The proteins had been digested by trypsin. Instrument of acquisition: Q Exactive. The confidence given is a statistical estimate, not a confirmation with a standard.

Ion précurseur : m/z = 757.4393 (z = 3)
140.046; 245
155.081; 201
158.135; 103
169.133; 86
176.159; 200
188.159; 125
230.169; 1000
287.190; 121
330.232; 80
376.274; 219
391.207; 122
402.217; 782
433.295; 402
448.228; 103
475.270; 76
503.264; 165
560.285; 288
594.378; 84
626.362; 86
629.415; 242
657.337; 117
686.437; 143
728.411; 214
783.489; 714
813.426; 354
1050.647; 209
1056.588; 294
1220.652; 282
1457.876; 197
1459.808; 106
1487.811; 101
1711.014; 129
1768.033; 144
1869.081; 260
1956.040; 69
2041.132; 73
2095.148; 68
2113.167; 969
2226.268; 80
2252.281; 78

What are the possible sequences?
1. (+229.16)-GDTGPVGPPGRPGLPGPVGK(+229.16), probability 99%

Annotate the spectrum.
155.081 -> internal GP, 230.169 -> whole tag, 287.190 -> b1+, 376.274 -> y1+, 402.217 -> b2+, 433.295 -> y2+, 475.270 -> a3+, 503.264 -> b3+, 560.285 -> b4+, 629.415 -> y4+, 657.337 -> b5+, 686.437 -> y5+, 783.489 -> y6+, 813.426 -> b7+, 1050.647 -> y9+, 1220.652 -> b11+, 1457.876 -> y13+, 1459.808 -> a14+, 1487.811 -> b14+, 1711.014 -> y16+, 1768.033 -> y17+, 1869.081 -> y18+